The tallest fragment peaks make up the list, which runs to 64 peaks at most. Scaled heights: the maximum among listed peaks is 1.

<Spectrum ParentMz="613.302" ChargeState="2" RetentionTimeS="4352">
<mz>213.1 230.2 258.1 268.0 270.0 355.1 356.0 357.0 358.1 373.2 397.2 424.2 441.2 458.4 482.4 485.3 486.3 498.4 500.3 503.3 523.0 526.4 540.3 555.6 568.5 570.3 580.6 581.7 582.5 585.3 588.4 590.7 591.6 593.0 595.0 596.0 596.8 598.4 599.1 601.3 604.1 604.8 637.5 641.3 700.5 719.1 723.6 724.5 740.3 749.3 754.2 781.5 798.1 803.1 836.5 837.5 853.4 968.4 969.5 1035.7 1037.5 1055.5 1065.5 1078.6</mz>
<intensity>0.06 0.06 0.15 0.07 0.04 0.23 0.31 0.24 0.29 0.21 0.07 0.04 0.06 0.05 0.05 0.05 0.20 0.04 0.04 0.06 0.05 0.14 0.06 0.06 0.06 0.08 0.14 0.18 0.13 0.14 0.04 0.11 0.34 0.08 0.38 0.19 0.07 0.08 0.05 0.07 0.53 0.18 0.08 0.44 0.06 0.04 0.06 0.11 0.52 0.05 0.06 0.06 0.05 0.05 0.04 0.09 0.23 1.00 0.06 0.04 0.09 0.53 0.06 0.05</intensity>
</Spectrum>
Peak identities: 230.2 -> a2, 258.1 -> b2, 355.1 -> b3-H2O, 373.2 -> b3, 397.2 -> y3, 458.4 -> a4, 486.3 -> b4, 526.4 -> y4, 585.3 -> b5, 604.1 -> precursor-H2O++, 641.3 -> y5, 700.5 -> b6, 740.3 -> y6, 853.4 -> y7, 968.4 -> y8, 969.5 -> y8 M+1, 1037.5 -> y9-H2O, 1055.5 -> y9
Potential peptides:
* [Carbamidomethyl]-ISDLVDESYK, probability 0.80
Measured neutral mass: 1224.589 Da

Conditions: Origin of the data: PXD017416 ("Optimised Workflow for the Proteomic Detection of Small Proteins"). Sample source (organism): Bacillus subtilis subsp. subtilis str. 168. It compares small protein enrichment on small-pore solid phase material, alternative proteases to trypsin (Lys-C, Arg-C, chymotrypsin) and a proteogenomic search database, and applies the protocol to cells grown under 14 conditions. Sample details: strain: 168 trp+; material: cells; extract: Lys-C digest; method: LTQ Orbitrap Elite, CID. Digested with trypsin. The fragments were produced by CID. Fragment masses are of low resolution, good to about 0.5 m/z.